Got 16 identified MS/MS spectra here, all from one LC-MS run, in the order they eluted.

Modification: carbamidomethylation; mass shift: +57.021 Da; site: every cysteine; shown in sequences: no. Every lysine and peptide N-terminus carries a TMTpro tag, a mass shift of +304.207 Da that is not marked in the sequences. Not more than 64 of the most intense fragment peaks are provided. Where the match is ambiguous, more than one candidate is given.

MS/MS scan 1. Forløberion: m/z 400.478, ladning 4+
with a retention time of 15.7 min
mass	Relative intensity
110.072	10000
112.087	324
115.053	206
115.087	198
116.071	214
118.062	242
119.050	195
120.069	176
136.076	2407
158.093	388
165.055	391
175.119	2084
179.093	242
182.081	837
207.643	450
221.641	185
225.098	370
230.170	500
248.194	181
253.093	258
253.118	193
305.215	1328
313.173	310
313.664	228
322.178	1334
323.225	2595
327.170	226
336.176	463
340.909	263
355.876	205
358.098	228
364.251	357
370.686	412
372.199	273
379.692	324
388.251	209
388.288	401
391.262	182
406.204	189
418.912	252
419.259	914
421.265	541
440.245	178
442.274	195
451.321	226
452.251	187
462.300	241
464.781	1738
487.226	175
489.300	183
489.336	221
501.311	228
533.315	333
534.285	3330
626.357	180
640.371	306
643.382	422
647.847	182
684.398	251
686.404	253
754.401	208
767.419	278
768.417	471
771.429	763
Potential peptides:
1. NDHSAYKR, probability 95%
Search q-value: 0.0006; Residues whose order the peaks leave open: A5-K7
Ions assigned: 110.072 imm(H); 534.285 b2; 136.076 imm(Y); 175.119 y1; 464.781 y5++; 305.215 tag ion; 419.259 b1; 421.265 y4++; 336.176 b3++; 370.686 b4-H2O++; 158.093 y1-NH3; 225.098 internal HS; 533.315 y6++; 379.692 b4++; 112.087 imm(R-NH3); 253.093 internal DH; 327.170 b3-H2O++; 355.876 y6+++; 406.204 b5-H2O++; 391.262 a1

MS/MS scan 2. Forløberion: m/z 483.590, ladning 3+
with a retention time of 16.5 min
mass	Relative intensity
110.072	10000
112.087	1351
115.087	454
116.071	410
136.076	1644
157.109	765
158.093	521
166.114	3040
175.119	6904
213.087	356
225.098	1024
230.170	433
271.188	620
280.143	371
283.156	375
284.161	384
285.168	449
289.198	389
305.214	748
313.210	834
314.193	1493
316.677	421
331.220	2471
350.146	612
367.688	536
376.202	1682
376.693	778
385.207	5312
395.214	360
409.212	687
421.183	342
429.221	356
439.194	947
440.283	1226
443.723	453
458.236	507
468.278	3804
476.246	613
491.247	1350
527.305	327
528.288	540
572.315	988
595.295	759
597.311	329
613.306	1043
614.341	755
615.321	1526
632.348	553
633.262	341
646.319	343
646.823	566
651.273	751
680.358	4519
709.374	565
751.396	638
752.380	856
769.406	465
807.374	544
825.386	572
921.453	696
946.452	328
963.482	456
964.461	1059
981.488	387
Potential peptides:
1. YPDHSVDRR, probability 99%
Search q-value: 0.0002; Source protein: Scaffold attachment factor B1 (SAFB, Q15424); Residues whose order the peaks leave open: P2-D3, S5-D7
Ions assigned: 110.072 imm(H); 175.119 y1; 385.207 y6++; 680.358 b3; 468.278 b1; 166.114 y2++; 331.220 y2; 376.202 y6-H2O++; 136.076 imm(Y); 615.321 y5-NH3; 314.193 y2-NH3; 112.087 imm(R-NH3); 491.247 y8++; 440.283 a1; 964.461 y8-NH3; 225.098 internal HS; 439.194 internal DHSV; 752.380 y6-NH3; 313.210 y2-H2O; 376.693 y6-NH3++; 157.109 y1-H2O; 614.341 y5-H2O; 651.273 internal PDHSVD; 305.214 tag ion; 409.212 b4++; 751.396 y6-H2O; 350.146 internal PDH; 632.348 y5; 528.288 y4-NH3; 158.093 y1-NH3; 458.236 internal SVDR; 769.406 y6; 963.482 y8-H2O; 443.723 b5-H2O++; 316.677 y5++; 981.488 y8; 213.087 internal PD; 429.221 y3-NH3; 527.305 y4-H2O

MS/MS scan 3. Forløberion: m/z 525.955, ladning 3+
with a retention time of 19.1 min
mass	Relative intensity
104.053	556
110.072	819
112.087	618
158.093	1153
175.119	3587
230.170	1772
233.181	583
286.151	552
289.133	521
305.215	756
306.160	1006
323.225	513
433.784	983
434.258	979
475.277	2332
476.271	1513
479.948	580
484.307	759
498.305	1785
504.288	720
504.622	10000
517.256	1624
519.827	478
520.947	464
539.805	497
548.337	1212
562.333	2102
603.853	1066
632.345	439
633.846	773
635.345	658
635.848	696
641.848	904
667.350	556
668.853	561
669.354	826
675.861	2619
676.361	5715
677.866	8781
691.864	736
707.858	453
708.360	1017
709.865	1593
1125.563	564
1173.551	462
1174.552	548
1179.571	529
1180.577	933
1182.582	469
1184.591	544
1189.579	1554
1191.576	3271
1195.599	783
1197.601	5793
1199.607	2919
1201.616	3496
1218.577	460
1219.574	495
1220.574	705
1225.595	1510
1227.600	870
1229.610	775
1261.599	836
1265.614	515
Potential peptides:
1. EKEQM(+15.99)MR, probability 90%
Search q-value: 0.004; Source protein: Ezrin (EZR, P15311); Residues whose order the peaks leave open: none
Ions assigned: 504.622 prec-CH4SO+++; 175.119 y1; 562.333 b4++; 498.305 b3++; 517.256 y4-CH4SO; 158.093 y1-NH3; 306.160 y2; 433.784 b2++; 434.258 b1; 305.215 tag ion; 635.848 b5++; 112.087 imm(R-NH3); 1125.563 y6-NH3; 104.053 imm(M); 289.133 y2-NH3

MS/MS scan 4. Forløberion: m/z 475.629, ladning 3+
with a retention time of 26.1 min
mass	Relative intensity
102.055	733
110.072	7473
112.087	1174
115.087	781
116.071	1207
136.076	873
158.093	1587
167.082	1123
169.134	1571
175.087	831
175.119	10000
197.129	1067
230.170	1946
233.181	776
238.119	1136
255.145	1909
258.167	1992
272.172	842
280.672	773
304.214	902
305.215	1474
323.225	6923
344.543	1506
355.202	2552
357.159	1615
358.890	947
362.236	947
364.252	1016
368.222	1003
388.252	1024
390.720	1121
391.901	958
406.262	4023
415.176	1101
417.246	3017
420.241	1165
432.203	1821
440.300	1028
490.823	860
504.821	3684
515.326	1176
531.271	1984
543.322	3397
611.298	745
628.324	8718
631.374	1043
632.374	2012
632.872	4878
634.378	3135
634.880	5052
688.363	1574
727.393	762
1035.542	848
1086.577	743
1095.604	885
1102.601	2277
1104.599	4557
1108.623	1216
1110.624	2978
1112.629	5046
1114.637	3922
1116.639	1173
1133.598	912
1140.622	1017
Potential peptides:
1. KAAELER, probability 95%
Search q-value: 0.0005; Source protein: Secretory carrier-associated membrane protein 2 (SCAMP2, O15127); Residues whose order the peaks leave open: L5-E6
Ions assigned: 175.119 y1; 504.821 b4++; 417.246 y3; 158.093 y1-NH3; 688.363 y6; 305.215 tag ion; 112.087 imm(R-NH3); 440.300 b3++; 102.055 imm(E)

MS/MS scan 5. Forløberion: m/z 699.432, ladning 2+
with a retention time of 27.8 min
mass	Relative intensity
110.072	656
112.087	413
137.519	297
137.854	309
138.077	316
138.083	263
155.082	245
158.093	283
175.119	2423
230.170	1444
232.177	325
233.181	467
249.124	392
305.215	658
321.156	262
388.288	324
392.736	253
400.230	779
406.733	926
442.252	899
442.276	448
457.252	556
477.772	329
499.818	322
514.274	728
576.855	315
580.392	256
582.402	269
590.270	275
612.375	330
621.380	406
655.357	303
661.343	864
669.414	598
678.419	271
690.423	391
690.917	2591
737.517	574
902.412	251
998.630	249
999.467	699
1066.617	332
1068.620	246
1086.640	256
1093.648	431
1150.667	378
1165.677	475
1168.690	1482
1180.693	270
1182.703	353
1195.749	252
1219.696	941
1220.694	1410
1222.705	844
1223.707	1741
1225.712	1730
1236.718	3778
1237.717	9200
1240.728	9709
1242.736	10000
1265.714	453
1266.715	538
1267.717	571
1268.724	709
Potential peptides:
1. KFGGPGAR, probability 99%
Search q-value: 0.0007; Source protein: Small ribosomal subunit protein uS9 (RPS16, P62249); Residues whose order the peaks leave open: P5-G6
Ions assigned: 690.917 prec-NH3++; 175.119 y1; 661.343 y7; 400.230 y4; 514.274 y6; 305.215 tag ion; 737.517 b1; 457.252 y5; 112.087 imm(R-NH3); 690.423 prec-H2O++; 612.375 b7++; 499.818 b4++; 576.855 b6++; 158.093 y1-NH3; 998.630 b4

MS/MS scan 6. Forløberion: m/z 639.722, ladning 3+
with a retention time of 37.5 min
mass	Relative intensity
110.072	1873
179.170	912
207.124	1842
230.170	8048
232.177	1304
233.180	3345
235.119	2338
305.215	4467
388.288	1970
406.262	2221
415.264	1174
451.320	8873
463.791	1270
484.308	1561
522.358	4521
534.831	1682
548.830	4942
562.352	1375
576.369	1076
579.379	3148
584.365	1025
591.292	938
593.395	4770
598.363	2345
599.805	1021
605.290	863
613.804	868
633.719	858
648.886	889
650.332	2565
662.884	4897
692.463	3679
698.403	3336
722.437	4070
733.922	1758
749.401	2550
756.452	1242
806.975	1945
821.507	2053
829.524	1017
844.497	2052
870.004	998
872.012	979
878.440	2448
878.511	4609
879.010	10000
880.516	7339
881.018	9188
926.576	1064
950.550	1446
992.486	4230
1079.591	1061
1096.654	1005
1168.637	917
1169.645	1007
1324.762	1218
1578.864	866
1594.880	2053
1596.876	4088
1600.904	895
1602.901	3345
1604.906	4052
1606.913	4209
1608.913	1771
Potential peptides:
1. TKEEVEAAK, probability 99%
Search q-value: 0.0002; Source protein: UBX domain-containing protein 4 (UBXN4, Q92575); Residues whose order the peaks leave open: none
Ions assigned: 451.320 y1; 548.830 b4++; 662.884 b6++; 593.395 y3; 522.358 y2; 305.215 tag ion; 722.437 y4; 698.403 b7++; 598.363 b5++; 406.262 b1; 821.507 y5; 733.922 b8++; 484.308 b3++; 950.550 y6; 756.452 y8++; 1324.762 b6; 576.369 y3-NH3; 1079.591 y7; 1096.654 b4; 633.719 prec-H2O+++
Likely interfering peptide: DETVENPHLQK, charge 3, m/z 640.02; its peaks: 579.379 y2; 650.332 b3; 692.463 y3; 749.401 b4; 829.524 y4; 878.440 b5; 926.576 y5; 992.486 b6

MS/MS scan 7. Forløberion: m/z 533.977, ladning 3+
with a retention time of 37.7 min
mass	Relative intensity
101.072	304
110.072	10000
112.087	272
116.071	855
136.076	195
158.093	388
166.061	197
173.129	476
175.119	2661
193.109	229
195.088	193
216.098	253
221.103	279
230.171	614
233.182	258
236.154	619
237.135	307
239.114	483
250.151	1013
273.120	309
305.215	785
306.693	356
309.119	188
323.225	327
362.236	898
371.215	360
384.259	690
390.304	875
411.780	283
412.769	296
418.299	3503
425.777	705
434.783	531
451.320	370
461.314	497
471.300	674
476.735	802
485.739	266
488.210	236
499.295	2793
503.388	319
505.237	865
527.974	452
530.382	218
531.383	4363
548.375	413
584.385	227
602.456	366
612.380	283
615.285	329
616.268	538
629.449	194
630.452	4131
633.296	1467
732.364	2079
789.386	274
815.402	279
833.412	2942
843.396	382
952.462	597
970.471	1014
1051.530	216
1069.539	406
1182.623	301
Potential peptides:
1. IIVHTVQSQDR, probability 99%
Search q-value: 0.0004; Source protein: Inhibitor of nuclear factor kappa-B kinase subunit alpha (CHUK, O15111); Residues whose order the peaks leave open: S8-D10
Ions assigned: 110.072 imm(H); 531.383 b2; 630.452 b3; 418.299 b1; 833.412 y7; 175.119 y1; 732.364 y6; 633.296 y5; 970.471 y8; 390.304 a1; 505.237 y4; 476.735 y8-H2O++; 305.215 tag ion; 425.777 b5-H2O++; 384.259 b4++; 952.462 y8-H2O; 616.268 y5-NH3; 434.783 b5++; 239.114 internal HT; 527.974 prec-H2O+++; 1069.539 y9; 158.093 y1-NH3; 602.456 a3; 615.285 y5-H2O; 503.388 a2; 273.120 y2-NH3; 237.135 internal VH; 101.072 imm(Q); 1182.623 y10; 815.402 y7-H2O; 221.103 internal HT-H2O; 112.087 imm(R-NH3); 485.739 y8++; 216.098 internal QS; 488.210 y4-NH3; 1051.530 y9-H2O

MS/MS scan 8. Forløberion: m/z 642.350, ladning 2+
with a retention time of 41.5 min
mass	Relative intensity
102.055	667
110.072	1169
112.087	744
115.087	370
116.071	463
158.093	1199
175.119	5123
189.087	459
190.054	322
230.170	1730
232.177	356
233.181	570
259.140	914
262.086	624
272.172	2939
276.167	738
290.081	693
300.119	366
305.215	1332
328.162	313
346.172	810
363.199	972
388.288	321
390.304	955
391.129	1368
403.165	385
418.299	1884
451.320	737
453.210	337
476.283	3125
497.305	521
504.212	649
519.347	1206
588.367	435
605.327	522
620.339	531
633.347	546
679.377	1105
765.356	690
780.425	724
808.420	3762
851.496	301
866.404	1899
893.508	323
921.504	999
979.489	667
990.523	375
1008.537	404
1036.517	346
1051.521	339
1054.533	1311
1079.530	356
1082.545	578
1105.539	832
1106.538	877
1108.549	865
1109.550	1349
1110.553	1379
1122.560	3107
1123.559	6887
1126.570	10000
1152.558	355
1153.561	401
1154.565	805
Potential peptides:
1. LTCEISTR, probability 99%
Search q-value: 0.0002; Source protein: Protein FAM118B (FAM118B, Q9BPY3); Residues whose order the peaks leave open: none
Ions assigned: 175.119 y1; 808.420 b4; 476.283 y4; 866.404 y7; 418.299 b1; 391.129 internal TCE; 305.215 tag ion; 519.347 b2; 158.093 y1-NH3; 679.377 b3; 921.504 b5; 363.199 y3; 390.304 a1; 259.140 y2-NH3; 346.172 y3-NH3; 112.087 imm(R-NH3); 276.167 y2; 780.425 a4; 765.356 y6; 102.055 imm(E); 504.212 internal TCEI; 633.347 prec-H2O++; 605.327 y5; 1008.537 b6; 403.165 internal CEI; 990.523 b6-H2O; 893.508 a5

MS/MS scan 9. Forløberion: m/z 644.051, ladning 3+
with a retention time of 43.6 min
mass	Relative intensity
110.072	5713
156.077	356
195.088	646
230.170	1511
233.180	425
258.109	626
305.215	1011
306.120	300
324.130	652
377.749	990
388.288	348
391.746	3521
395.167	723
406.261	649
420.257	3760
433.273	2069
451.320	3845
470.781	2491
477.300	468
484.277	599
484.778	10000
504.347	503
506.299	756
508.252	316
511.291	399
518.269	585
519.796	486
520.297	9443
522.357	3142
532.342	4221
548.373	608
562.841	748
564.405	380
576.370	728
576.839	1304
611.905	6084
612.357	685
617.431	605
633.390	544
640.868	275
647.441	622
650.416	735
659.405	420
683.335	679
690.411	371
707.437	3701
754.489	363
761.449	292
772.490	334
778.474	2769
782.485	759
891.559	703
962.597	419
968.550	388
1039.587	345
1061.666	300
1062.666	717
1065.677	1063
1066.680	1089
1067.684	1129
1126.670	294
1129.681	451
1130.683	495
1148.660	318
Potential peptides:
1. QVLHGEALAGQAK, probability 99%
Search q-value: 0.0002; Source protein: Adenylyltransferase and sulfurtransferase MOCS3 (MOCS3, O95396); Residues whose order the peaks leave open: L3-H4
Ions assigned: 484.778 b6++; 520.297 b7++; 110.072 imm(H); 532.342 b2; 451.320 y1; 420.257 b5++; 707.437 y4; 391.746 b4++; 522.357 y2; 778.474 y5; 433.273 b1; 576.839 b8++; 305.215 tag ion; 782.485 b4; 650.416 y3; 395.167 internal HGEA; 891.559 y6; 612.357 b9++; 324.130 internal HGE; 195.088 internal HG; 258.109 internal GEA; 617.431 a3; 633.390 y3-NH3; 504.347 a2; 962.597 y7; 511.291 b7-H2O++; 968.550 b6; 690.411 y4-NH3; 754.489 a4; 1039.587 b7; 1148.660 y9; 306.120 internal HGE-H2O; 761.449 y5-NH3; 640.868 b10++

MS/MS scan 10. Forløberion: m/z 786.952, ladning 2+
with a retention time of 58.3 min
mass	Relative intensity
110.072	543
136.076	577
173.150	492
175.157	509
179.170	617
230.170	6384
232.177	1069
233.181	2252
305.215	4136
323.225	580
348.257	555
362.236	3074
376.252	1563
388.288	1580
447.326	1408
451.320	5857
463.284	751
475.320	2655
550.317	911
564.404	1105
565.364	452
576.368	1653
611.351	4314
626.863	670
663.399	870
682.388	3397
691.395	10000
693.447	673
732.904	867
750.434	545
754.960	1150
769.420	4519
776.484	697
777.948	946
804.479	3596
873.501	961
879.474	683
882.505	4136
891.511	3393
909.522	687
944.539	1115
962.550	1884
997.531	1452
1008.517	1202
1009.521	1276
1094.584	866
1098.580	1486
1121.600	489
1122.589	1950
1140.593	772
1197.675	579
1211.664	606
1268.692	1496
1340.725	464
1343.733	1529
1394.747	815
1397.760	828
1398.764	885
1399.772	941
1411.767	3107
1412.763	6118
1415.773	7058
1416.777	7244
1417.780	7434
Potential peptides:
1. GLTDLSACK, probability 99%
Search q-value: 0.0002; Source protein: Nucleolar protein 56 (NOP56, O00567); Residues whose order the peaks leave open: none
Ions assigned: 691.395 b4; 451.320 y1; 769.420 y4; 611.351 y2; 305.215 tag ion; 882.505 y5; 804.479 b5; 682.388 y3; 891.511 b6; 362.236 b1; 475.320 b2; 1122.589 b8; 962.550 b7; 576.368 b3; 1098.580 y7; 997.531 y6; 447.326 a2; 944.539 b7-H2O; 873.501 b6-H2O; 777.948 prec-H2O++; 663.399 a4; 1094.584 a8; 776.484 a5; 1211.664 y8

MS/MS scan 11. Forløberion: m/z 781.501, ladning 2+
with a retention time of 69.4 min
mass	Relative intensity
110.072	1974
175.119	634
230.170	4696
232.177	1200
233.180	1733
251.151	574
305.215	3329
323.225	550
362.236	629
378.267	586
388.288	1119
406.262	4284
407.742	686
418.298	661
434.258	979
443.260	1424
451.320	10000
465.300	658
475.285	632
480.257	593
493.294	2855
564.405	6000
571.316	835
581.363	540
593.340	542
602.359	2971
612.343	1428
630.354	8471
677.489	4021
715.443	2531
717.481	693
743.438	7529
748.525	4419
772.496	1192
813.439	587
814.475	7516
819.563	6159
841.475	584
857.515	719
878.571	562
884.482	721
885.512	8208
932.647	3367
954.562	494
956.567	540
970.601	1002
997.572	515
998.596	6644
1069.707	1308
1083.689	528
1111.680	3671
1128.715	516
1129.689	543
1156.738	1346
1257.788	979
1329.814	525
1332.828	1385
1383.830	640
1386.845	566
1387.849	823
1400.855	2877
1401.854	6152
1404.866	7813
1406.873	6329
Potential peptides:
1. TSHLAALLK, probability 99%
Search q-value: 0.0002; Residues whose order the peaks leave open: none
Ions assigned: 451.320 y1; 630.354 b3; 885.512 b6; 743.438 b4; 814.475 b5; 998.596 b7; 819.563 y5; 564.405 y2; 748.525 y4; 406.262 b1; 677.489 y3; 1111.680 b8; 932.647 y6; 305.215 tag ion; 602.359 a3; 493.294 b2; 715.443 a4; 110.072 imm(H); 612.343 b3-H2O; 443.260 b6++; 1156.738 y8; 1069.707 y7; 772.496 prec-H2O++; 970.601 a7; 434.258 b6-H2O++; 857.515 a6; 407.742 b5++; 465.300 a2; 475.285 b2-H2O; 378.267 a1; 251.151 internal HL; 1083.689 a8

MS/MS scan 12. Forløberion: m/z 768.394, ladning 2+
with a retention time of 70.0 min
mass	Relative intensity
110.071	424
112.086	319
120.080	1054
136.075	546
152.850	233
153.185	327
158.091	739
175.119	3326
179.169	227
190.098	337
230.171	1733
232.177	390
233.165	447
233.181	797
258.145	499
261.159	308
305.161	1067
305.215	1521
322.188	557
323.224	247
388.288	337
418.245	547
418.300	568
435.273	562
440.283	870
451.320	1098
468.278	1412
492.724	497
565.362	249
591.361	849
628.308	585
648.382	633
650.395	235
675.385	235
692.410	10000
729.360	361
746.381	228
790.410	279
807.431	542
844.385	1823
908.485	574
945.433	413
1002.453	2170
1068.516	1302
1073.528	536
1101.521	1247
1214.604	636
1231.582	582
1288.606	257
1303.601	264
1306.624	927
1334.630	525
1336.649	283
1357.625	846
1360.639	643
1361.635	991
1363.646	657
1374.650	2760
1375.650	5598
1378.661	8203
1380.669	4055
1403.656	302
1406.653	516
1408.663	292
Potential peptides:
1. YCTDTGVLFR, probability 99%
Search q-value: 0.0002; Source protein: Xaa-Pro dipeptidase (PEPD, P12955); Residues whose order the peaks leave open: none
Ions assigned: 692.410 y6; 175.119 y1; 1002.453 b6; 844.385 b4; 305.215 tag ion; 468.278 b1; 1068.516 y9; 1101.521 b7; 305.161 y2-NH3; 120.080 imm(F); 440.283 a1; 591.361 y5; 158.091 y1-NH3; 1214.604 b8; 628.308 b2; 908.485 y8; 435.273 y3; 322.188 y2; 418.245 y3-NH3; 136.075 imm(Y); 807.431 y7; 1073.528 a7; 258.145 internal TGV; 233.165 internal LF-CO; 945.433 b5; 729.360 b3; 112.086 imm(R-NH3); 261.159 internal LF; 790.410 y7-NH3; 675.385 y6-NH3

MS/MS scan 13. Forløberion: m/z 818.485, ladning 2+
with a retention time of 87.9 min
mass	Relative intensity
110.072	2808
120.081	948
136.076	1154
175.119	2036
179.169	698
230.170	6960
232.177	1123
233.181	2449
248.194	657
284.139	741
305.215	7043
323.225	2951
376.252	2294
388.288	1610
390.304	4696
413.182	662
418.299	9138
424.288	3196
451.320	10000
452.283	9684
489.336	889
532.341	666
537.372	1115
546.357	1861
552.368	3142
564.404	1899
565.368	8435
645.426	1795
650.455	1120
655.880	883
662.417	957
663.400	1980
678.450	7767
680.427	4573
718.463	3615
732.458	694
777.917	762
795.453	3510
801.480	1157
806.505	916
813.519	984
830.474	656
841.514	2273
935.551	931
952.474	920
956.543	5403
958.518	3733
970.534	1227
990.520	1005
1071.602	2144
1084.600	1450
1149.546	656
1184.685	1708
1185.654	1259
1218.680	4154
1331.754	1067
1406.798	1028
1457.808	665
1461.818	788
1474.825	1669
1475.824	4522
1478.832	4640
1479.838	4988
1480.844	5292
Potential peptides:
1. FLLYDQTK, probability 99%
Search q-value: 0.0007; Source protein: Polymerase delta-interacting protein 2 (POLDIP2, Q9Y2S7); Residues whose order the peaks leave open: none
Ions assigned: 451.320 y1; 452.283 b1; 565.368 b2; 678.450 b3; 305.215 tag ion; 956.543 b5; 680.427 y3; 958.518 y5; 795.453 y4; 424.288 a1; 552.368 y2; 841.514 b4; 1071.602 y6; 663.400 y3-NH3; 1184.685 y7; 1084.600 b6; 1185.654 b7; 136.076 imm(Y); 650.455 a3; 537.372 a2; 813.519 a4; 662.417 y3-H2O; 120.081 imm(F)

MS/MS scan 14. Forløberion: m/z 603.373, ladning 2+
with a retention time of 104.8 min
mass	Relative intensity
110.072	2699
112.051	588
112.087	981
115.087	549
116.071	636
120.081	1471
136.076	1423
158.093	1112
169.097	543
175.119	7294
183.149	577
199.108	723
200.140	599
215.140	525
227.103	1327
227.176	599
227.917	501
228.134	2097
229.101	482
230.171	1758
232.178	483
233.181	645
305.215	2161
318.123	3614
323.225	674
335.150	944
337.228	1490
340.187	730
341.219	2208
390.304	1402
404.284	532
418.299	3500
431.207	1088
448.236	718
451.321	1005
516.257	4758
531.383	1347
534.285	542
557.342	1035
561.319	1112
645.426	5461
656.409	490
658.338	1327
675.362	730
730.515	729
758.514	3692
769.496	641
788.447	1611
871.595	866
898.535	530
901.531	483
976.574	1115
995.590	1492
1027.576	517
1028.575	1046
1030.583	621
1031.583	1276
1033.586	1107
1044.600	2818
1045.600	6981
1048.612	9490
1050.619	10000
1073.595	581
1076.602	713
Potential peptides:
1. LLNLLCR, probability 99%
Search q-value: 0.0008; Source protein: Protein AAR2 homolog (AAR2, Q9Y312); Residues whose order the peaks leave open: none
Ions assigned: 175.119 y1; 645.426 b3; 758.514 b4; 318.123 y2-NH3; 418.299 b1; 341.219 internal LNL; 305.215 tag ion; 788.447 y6; 390.304 a1; 531.383 b2; 658.338 y5-NH3; 158.093 y1-NH3; 561.319 y4; 431.207 y3-NH3; 112.087 imm(R-NH3); 335.150 y2; 871.595 b5; 675.362 y5; 730.515 a4; 448.236 y3

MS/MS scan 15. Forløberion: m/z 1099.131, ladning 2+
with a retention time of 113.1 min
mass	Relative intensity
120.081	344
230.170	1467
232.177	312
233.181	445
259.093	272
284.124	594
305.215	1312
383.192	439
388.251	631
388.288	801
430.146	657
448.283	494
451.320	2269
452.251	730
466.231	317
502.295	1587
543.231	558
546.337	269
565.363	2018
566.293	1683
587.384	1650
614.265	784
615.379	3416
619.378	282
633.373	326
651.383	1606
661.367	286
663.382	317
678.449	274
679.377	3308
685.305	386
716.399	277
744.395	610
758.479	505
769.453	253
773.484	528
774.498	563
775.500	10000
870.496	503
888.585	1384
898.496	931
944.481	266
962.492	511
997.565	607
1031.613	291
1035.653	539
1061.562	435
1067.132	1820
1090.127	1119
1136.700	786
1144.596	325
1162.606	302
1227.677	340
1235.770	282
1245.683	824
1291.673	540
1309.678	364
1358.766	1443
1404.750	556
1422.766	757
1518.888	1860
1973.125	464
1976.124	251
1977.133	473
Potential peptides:
1. M(+15.99)NLPGEVTFLPLNK, probability 99%
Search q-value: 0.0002; Source protein: Structural maintenance of chromosomes protein 3 (SMC3, Q9UQE7); Residues whose order the peaks leave open: P4-E6
Ions assigned: 775.500 y4; 615.379 b3-CH4SO; 679.377 b3; 451.320 y1; 565.363 y2; 1518.888 y11; 1067.132 prec-CH4SO++; 566.293 b2; 651.383 a3; 502.295 b2-CH4SO; 1358.766 b10-CH4SO; 888.585 y5; 305.215 tag ion; 1090.127 prec-H2O++; 898.496 b6-CH4SO; 1245.683 b9-CH4SO; 1136.700 y7; 1422.766 b10; 452.251 b1; 997.565 b7-CH4SO; 284.124 internal PGE; 1404.750 b10-H2O; 1291.673 b9-H2O; 1035.653 y6; 962.492 b6; 758.479 y4-NH3; 383.192 internal PGEV; 1061.562 b7; 1309.678 b9; 120.081 imm(F); 1144.596 b8-H2O; 1162.606 b8; 661.367 b3-H2O; 1235.770 y8; 678.449 y3; 944.481 b6-H2O; 769.453 b5-CH4SO

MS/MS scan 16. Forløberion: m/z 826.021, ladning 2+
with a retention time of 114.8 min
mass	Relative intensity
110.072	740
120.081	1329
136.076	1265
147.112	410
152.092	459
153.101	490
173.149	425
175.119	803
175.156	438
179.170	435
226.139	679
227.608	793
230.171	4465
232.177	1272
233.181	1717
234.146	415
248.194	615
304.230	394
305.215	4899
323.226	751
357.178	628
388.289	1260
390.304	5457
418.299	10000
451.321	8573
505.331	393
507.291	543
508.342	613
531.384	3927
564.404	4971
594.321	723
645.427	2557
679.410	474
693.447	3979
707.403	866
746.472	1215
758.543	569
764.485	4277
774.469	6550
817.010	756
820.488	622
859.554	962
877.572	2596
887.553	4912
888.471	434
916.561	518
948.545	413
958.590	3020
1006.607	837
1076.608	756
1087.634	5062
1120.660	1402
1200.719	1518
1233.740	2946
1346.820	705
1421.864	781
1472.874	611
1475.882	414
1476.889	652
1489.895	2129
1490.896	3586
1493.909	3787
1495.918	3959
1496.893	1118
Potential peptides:
1. ILNELAELK, probability 99%
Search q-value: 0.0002; Source protein: Protein diaphanous homolog 2 (DIAPH2, O60879); Residues whose order the peaks leave open: none
Ions assigned: 418.299 b1; 451.321 y1; 774.469 b4; 390.304 a1; 1087.634 b7; 564.404 y2; 887.553 b5; 305.215 tag ion; 764.485 y4; 693.447 y3; 531.384 b2; 958.590 b6; 1233.740 y8; 877.572 y5; 645.427 b3; 1200.719 b8; 1120.660 y7; 746.472 y4-H2O; 859.554 y5-H2O; 1006.607 y6; 817.010 prec-H2O++; 357.178 internal LNE

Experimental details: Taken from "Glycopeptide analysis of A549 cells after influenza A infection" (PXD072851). Protein cleavage by trypsin. Tandem mass spectra were obtained by HCD.